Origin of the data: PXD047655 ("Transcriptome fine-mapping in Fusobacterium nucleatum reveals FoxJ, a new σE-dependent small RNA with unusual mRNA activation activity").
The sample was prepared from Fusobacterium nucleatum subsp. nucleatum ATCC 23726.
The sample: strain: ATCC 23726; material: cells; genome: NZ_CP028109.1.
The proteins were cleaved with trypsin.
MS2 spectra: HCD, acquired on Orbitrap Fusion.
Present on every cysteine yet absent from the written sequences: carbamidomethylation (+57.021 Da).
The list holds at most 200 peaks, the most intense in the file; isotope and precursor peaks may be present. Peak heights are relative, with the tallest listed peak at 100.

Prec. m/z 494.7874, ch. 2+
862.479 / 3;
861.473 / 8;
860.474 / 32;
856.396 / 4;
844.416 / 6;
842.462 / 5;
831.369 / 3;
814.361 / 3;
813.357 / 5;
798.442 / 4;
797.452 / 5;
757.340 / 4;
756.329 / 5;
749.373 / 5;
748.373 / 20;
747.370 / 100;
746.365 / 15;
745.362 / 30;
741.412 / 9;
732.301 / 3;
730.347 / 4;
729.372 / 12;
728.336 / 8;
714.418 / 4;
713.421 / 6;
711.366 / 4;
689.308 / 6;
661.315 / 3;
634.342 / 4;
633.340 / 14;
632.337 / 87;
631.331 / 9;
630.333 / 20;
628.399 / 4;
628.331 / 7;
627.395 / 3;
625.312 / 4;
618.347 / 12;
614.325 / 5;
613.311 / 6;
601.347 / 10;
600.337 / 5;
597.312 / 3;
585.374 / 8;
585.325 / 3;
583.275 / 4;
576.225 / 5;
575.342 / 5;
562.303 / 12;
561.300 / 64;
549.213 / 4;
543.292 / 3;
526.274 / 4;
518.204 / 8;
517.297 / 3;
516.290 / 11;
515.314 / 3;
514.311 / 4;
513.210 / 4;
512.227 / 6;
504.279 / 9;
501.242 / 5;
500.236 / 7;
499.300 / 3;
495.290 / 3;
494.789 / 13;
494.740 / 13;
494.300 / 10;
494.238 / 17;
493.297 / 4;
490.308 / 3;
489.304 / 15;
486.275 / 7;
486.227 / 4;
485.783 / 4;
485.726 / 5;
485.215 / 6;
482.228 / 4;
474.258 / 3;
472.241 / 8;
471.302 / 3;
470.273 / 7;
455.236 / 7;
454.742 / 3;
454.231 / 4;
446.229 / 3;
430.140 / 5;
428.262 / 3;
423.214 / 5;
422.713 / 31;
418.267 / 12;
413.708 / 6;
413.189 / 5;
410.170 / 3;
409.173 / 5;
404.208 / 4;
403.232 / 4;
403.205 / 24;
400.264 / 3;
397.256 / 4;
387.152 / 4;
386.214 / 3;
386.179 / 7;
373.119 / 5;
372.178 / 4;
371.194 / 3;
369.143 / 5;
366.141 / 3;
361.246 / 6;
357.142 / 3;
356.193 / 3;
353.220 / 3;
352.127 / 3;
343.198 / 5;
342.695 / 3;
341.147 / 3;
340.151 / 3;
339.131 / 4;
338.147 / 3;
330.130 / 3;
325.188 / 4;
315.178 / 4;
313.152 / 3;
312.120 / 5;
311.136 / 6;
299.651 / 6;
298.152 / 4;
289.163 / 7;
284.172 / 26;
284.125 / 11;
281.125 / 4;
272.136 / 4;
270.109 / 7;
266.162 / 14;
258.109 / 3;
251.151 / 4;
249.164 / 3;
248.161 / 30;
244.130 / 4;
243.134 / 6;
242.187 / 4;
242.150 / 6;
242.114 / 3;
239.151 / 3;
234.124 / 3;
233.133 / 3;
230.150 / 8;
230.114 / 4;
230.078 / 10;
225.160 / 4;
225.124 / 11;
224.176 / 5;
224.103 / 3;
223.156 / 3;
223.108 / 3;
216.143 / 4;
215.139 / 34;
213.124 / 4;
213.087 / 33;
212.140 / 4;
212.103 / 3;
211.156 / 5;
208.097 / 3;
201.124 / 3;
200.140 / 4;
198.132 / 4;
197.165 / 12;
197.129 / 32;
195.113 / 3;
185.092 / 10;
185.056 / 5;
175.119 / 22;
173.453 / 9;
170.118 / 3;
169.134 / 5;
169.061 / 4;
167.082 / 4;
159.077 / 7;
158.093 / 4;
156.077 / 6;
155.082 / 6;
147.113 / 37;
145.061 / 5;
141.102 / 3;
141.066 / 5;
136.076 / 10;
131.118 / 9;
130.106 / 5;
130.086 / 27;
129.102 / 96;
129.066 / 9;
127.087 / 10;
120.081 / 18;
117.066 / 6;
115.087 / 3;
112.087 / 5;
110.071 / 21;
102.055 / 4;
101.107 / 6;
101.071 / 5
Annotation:
129.102	y1-H2O
147.113	y1
860.474	y8
248.161	y2
130.086	y1-NH3
489.304	y5
494.789	parent^2
729.372	y7-H2O
618.347	y6
418.267	y4
741.412	b7
230.150	y2-H2O
861.473	y8 M+1
628.331	b6
486.275	parent-NH3^2
713.421	a7
361.246	y3
101.107	a1
224.176	b2-H2O
600.337	y6-H2O
130.106	y1-H2O M+1
842.462	b8
225.160	b2-NH3
102.055	E immonium
714.418	a7 M+1
485.783	parent-H2O^2
242.187	b2
353.220	b3-H2O
201.124	y4-NH3^2
495.290	parent^2 M+1
249.164	y2 M+1
490.308	y5 M+1
862.479	y8 M+2
Sequence: KLEEAGLTK, 99%
Formula: C43H77N11O15; Monoisotopic mass: 987.5601 Da; Share of listed intensity explained: 23%; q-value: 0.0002; Organism: Fusobacterium nucleatum; Order not shown by the fragments: none